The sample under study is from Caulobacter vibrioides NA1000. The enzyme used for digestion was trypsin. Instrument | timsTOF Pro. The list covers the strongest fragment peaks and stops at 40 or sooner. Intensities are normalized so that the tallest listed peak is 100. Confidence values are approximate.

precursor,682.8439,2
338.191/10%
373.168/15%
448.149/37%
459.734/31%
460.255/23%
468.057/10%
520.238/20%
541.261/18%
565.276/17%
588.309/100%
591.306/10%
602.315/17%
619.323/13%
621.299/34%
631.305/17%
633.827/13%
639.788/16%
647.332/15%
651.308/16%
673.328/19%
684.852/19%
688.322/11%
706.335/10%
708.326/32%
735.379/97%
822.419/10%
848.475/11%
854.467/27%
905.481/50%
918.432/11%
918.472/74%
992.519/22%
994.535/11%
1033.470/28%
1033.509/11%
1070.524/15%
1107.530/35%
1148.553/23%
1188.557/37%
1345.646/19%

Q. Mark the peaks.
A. 460.255 = y4, 588.309 = y6, 735.379 = y7, 848.475 = y8, 905.481 = y9, 992.519 = y10, 1107.530 = y11, 647.332 = y13(2+), 373.168 = b4

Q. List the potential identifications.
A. {"ASVDSGLFGAAVDR": "99%"}